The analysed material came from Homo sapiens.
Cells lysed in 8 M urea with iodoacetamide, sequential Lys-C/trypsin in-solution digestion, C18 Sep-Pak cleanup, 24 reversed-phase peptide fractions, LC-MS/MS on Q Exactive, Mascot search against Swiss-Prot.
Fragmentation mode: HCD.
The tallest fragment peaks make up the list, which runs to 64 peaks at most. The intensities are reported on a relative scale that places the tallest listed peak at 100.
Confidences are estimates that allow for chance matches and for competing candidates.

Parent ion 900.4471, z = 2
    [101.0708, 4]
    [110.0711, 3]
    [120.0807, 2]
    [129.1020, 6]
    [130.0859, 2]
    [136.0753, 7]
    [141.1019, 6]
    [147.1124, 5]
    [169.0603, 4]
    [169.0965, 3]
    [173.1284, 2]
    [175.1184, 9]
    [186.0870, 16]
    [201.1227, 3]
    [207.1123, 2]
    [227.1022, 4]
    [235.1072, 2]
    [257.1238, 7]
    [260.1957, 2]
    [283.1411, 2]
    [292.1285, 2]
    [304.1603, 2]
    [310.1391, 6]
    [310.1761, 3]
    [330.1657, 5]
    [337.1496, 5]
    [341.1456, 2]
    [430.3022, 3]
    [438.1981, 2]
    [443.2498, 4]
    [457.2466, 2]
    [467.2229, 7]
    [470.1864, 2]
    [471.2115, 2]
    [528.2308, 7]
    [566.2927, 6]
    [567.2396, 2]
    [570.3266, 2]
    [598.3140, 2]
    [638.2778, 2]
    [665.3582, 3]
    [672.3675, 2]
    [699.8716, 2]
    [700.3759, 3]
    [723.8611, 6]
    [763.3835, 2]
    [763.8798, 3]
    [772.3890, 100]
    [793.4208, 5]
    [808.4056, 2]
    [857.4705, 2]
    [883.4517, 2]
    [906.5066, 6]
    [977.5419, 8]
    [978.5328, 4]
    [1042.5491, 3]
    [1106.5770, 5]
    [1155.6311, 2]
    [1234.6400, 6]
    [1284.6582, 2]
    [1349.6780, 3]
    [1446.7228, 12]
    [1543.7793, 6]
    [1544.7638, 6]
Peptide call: GQAPPDQEALQVVYER
Probability correct: 99%
Chemical formula: C78H122N22O27
Matched intensity: 73%
Cleavages seen: 14 of 15
Protein: ADP-ribosylation factor-binding protein GGA2 (GGA2, Q9UJY4)
Taxon: Homo sapiens
What each peak is: 772.3890 y13++ | 186.0870 b2+ | 1446.7228 y12+ | 175.1184 y1+ | 977.5419 y8+ | 136.0753 immonium Y | 257.1238 b3+ | 467.2229 y3+ | 1234.6400 y10+ | 566.2927 y4+ | 1543.7793 y13+ | 310.1391 int. PPD | 723.8611 y12++ | 141.1019 int. AP-CO | 906.5066 y7+ | 793.4208 y6+ | 1106.5770 y9+ | 337.1496 b4-NH3+ | 169.0603 b2-NH3+ | 101.0708 immonium Q | 169.0965 int. AP | 665.3582 y5+ | 1349.6780 y11+ | 763.8798 y13-NH3++ | 638.2778 int. PPDQEA | 438.1981 int. PPDQ | 341.1456 int. PDQ | 304.1603 y2+ | 763.3835 y13-H2O++ | 567.2396 int. PPDQE | 470.1864 int. PDQE